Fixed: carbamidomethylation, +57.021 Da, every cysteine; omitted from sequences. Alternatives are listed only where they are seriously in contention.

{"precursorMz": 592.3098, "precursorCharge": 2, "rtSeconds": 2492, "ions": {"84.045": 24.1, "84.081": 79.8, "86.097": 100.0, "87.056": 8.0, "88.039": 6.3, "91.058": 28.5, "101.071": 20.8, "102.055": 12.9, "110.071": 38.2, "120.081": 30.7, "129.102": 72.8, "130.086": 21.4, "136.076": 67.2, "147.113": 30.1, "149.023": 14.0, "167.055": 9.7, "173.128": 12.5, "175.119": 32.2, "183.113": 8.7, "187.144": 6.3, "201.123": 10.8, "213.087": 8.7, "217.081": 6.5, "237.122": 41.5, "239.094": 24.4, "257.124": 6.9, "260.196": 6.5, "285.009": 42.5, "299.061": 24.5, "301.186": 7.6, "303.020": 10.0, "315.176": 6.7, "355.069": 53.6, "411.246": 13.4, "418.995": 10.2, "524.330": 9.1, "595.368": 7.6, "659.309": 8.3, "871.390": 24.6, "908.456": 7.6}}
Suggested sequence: KFSNFGDQIK (prob. 90%)
PTMs: none
Molecular formula: C54H82N14O16
Theoretical neutral mass: 1182.6033 Da
Precursor mass error: +1.5 ppm
Cleavages seen: 3 of 9
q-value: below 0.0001
From protein: Erythrocyte membrane protein, putative (A0A5K4F7L8)
Taxon: Schistosoma mansoni
Explained peaks: 84.045 imm. Q-NH3, 84.081 imm. K-NH3, 86.097 imm. L/I, 87.056 imm. N, 88.039 imm. D, 101.071 imm. Q, 120.081 imm. F, 129.102 y1-H2O, 130.086 y1-NH3, 147.113 y1, 260.196 y2, 908.456 y8

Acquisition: Organism(s): Schistosoma mansoni. Conditions of this sample: material: male head; time: adult, 45 days after mouse infection; sex: male. enzyme=trypsin.